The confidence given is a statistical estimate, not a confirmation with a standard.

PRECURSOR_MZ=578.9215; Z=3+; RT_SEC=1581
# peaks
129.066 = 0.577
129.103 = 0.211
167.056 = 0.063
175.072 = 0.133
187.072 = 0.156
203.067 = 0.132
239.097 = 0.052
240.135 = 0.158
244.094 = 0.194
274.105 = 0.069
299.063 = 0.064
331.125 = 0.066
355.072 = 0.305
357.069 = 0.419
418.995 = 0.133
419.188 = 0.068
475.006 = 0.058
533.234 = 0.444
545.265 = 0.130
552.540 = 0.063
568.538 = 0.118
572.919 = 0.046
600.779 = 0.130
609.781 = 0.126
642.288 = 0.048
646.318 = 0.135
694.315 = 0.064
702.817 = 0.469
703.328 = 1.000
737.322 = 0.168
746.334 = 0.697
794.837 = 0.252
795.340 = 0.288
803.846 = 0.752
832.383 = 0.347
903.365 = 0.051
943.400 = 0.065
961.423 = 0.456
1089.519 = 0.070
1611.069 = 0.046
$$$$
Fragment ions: {"b2": 129.066, "internal-DS-CO": 175.072, "internal-AD": 187.072, "internal-DS": 203.067, "b3": 244.094, "internal-ADS": 274.105, "b4": 331.125, "y3": 419.188, "y4": 533.234, "y9^2": 545.265, "p-H2O^3": 572.919, "y10-H2O^2": 600.779, "y10^2": 609.781, "y5": 646.318, "y12-NH3^2": 694.315, "y12^2": 702.817, "y6": 703.328, "y13-H2O^2": 737.322, "y13^2": 746.334, "y14-H2O^2": 794.837, "y14-NH3^2": 795.340, "y14^2": 803.846, "y7": 832.383, "b9": 903.365, "y8-H2O": 943.400, "y8": 961.423, "y9": 1089.519}
Match: GADSGEEKEEGINRED [near certain, 99%]
PTMs: none; Molecular formula: C67H107N21O33; Theoretical neutral mass: 1733.7340 Da; Precursor mass error: +5.0 ppm; From protein: Protein PBDC1 (PBDC1, Q9BVG4); Position in protein: 194-209; Organism: Homo sapiens; Stretches of unproven order: G1-A2, G5-E6, R14-D16

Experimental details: The sample under study is from Homo sapiens. MS/MS fragmentation: HCD.